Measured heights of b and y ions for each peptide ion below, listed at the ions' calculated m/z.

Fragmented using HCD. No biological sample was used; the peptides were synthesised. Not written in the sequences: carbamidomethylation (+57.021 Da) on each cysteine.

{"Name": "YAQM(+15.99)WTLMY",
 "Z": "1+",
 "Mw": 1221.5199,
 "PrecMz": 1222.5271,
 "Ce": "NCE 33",
 "data": [[235.108, 177, "b2"], [313.122, 89, "y2"], [363.166, 999, "b3"], [426.206, 41, "y3"], [510.202, 520, "b4"], [696.281, 126, "b5"], [797.329, 88, "b6"], [910.413, 48, "b7"]]}

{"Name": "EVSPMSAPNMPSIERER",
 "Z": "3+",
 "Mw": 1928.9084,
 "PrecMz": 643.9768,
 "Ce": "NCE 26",
 "data": [[175.119, 35, "y1"], [229.118, 134, "b2"], [316.150, 61, "b3"], [443.741, 21, "y7++"], [460.263, 13, "y3"], [566.282, 13, "y9++"], [614.809, 622, "y10++"], [650.327, 285, "y11++"], [693.843, 876, "y12++"], [759.364, 387, "y13++"], [807.890, 999, "y14++"], [851.406, 856, "y15++"]]}

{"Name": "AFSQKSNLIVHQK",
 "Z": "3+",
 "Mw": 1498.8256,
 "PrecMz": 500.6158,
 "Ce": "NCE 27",
 "data": [[147.113, 22, "y1"], [206.619, 9, "y3++"], [219.113, 146, "b2"], [256.153, 24, "y4++"], [275.171, 44, "y2"], [306.145, 13, "b3"], [312.695, 29, "y5++"], [369.237, 12, "y6++"], [382.190, 15, "b7++"], [412.230, 85, "y3"], [434.203, 5, "b4"], [438.732, 26, "b8++"], [469.775, 13, "y8++"], [495.274, 57, "b9++"], [511.299, 274, "y4"], [533.822, 87, "y9++"], [562.298, 8, "b5"], [597.851, 43, "y10++"], [613.338, 10, "b11++"], [624.383, 138, "y5"], [641.367, 999, "y11++"], [649.330, 8, "b6"], [677.367, 5, "b12++"], [714.902, 101, "y12++"], [737.467, 19, "y6"], [763.373, 63, "b7"], [851.510, 15, "y7"], [876.457, 112, "b8"], [938.542, 53, "y8"], [989.541, 8, "b9"], [1066.637, 27, "y9"], [1088.610, 7, "b10"]]}

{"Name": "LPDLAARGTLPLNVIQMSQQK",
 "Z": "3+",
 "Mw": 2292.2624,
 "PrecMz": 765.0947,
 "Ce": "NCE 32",
 "data": [[147.113, 155, "y1"], [211.144, 391, "b2"], [275.171, 200, "y2"], [326.171, 348, "b3"], [369.219, 23, "b7++"], [403.230, 90, "y3"], [431.726, 63, "y7++"], [439.255, 179, "b4"], [448.253, 262, "b9++"], [481.260, 18, "y8++"], [490.262, 557, "y4"], [504.795, 214, "b10++"], [510.292, 57, "b5"], [553.322, 353, "b11++"], [609.864, 145, "b12++"], [621.302, 576, "y5"], [643.350, 139, "y11++"], [666.885, 431, "b13++"], [716.420, 222, "b14++"], [737.430, 52, "b7"], [749.361, 770, "y6"], [856.977, 23, "y15++"], [862.445, 999, "y7"], [892.496, 84, "y16++"], [895.500, 697, "b9"], [928.015, 118, "y17++"], [961.514, 271, "y8"], [984.557, 83, "y18++"], [1008.584, 876, "b10"], [1042.070, 179, "y19++"], [1075.556, 363, "y9"], [1090.596, 136, "y20++"], [1105.636, 90, "b11"], [1188.641, 78, "y10"], [1218.720, 136, "b12"], [1285.693, 125, "y11"], [1332.763, 177, "b13"], [1431.832, 70, "b14"]]}

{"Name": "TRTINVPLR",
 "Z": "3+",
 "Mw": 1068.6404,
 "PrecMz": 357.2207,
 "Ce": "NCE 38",
 "data": [[175.119, 602, "y1"], [193.132, 122, "y3++"], [258.156, 151, "b2"], [288.203, 257, "y2"], [359.204, 256, "b3"], [385.256, 999, "y3"], [472.288, 241, "b4"], [484.324, 65, "y4"], [586.331, 677, "b5"], [598.367, 40, "y5"]]}

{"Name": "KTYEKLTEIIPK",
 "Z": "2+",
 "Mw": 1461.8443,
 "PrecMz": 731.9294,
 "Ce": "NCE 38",
 "data": [[147.113, 348, "y1"], [230.150, 23, "b2"], [244.166, 999, "y2"], [357.250, 37, "y3"], [497.266, 17, "b8++"], [522.256, 68, "b4"], [553.808, 18, "b9++"], [650.351, 80, "b5"], [763.435, 82, "b6"], [864.483, 32, "b7"], [993.525, 115, "b8"], [1070.646, 15, "y9"], [1106.609, 113, "b9"], [1219.693, 50, "b10"]]}

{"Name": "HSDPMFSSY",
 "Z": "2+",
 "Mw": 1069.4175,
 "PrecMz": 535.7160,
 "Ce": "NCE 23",
 "data": [[182.081, 999, "y1"], [225.098, 22, "b2"], [269.113, 920, "y2"], [284.613, 20, "b5++"], [340.125, 150, "b3"], [356.145, 319, "y3"], [358.147, 250, "b6++"], [401.663, 145, "b7++"], [437.178, 47, "b4"], [445.179, 12, "b8++"], [503.214, 99, "y4"], [568.218, 752, "b5"], [715.287, 980, "b6"], [731.307, 19, "y6"], [802.319, 728, "b7"], [889.351, 645, "b8"]]}